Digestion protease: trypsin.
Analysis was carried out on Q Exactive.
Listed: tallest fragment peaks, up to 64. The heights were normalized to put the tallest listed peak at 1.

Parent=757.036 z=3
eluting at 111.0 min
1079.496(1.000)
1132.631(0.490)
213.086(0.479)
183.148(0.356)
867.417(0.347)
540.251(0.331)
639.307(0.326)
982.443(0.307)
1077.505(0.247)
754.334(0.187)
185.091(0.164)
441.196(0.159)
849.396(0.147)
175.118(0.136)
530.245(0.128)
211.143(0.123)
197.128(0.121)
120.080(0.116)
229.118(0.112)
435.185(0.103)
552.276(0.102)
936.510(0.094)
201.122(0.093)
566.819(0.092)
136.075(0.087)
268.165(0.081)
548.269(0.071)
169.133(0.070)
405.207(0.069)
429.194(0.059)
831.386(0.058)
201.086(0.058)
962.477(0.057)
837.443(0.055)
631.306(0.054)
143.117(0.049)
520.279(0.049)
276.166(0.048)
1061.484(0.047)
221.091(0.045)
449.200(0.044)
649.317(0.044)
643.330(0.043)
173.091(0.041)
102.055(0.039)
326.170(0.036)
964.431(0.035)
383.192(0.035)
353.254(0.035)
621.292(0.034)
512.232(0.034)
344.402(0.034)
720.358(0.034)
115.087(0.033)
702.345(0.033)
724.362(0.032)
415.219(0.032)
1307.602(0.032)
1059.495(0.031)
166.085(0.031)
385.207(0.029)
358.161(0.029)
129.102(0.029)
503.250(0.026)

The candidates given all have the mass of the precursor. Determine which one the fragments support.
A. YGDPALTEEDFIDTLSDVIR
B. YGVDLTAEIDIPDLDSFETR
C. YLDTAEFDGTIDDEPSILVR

Answer: B
Matched ions (b and y): 2 for A, 19 for B and 1 for C.

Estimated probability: 99%
Ion assignments:
- 175.118: y1 +R
- 276.166: y2 +T
- 405.207: y3 +E
- 552.276: y4 +F
- 639.307: y5 +S
- 754.334: y6 +D
- 867.417: y7 +L
- 982.443: y8 +D
- 1079.496: y9 +P
- 540.251: y9 2+
- 1307.602: y11 +DI
- 221.091: b2 +YG
- 435.185: b4 +VD
- 548.269: b5 +L
- 649.317: b6 +T
- 720.358: b7 +A
- 849.396: b8 +E
- 962.477: b9 +I
- 1077.505: b10 +D
- 621.292: y5-H2O
- 964.431: y8-H2O
- 1061.484: y9-H2O
- 631.306: b6-H2O
- 702.345: b7-H2O
- 831.386: b8-H2O
- 1059.495: b10-H2O
- 173.091: int TA
- 183.148: int IP-CO
- 185.091: int PD-CO
- 201.086: int AE
- 201.122: int DL-CO
- 211.143: int IP
- 213.086: int PD
- 229.118: int DL
- 326.170: int DIP
- 358.161: int EID
- 385.207: int GVDL
- 415.219: int LTAE
- 429.194: int AEID
- 441.196: int DIPD
- 102.055: imm. E
- 120.080: imm. F
- 136.075: imm. Y